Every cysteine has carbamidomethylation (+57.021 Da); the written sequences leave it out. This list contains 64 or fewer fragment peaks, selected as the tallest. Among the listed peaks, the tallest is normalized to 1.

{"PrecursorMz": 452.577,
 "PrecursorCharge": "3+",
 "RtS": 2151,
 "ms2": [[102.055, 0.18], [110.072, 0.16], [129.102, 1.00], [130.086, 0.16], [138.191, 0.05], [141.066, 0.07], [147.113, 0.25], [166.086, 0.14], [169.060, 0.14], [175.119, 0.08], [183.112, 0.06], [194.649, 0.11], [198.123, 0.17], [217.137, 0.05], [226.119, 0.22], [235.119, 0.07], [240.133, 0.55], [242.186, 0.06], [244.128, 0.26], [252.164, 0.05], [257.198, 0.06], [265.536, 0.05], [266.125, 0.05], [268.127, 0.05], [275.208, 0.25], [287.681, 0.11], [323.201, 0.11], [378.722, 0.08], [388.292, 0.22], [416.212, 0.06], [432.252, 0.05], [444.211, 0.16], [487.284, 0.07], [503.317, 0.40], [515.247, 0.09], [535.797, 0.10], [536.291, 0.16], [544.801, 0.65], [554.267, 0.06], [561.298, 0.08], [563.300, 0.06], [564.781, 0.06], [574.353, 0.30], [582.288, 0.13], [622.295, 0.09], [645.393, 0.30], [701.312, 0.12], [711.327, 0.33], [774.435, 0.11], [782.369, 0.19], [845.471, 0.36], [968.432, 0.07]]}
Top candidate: EGVN(-17.03)KAEAADIKK [0.75]
Assigned peaks: 147.113 = y1 | 275.208 = y2 | 388.292 = y3 | 194.649 = y3++ | 503.317 = y4 | 252.164 = y4++ | 574.353 = y5 | 287.681 = y5++ | 645.393 = y6 | 323.201 = y6++ | 774.435 = y7 | 845.471 = y8 | 487.284 = y9++ | 535.797 = y10++ | 582.288 = b6 | 711.327 = b7 | 782.369 = b8 | 968.432 = b10 | 129.102 = y1-H2O | 130.086 = y1-NH3 | 257.198 = y2-H2O | 169.060 = b2-H2O | 268.127 = b3-H2O | 102.055 = a1 | 198.123 = int N(-17.03)K-CO | 226.119 = int N(-17.03)K | 242.186 = int IK

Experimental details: Protein cleavage by trypsin. MS instrument: Orbitrap Exploris 480 | fragmentation: HCD.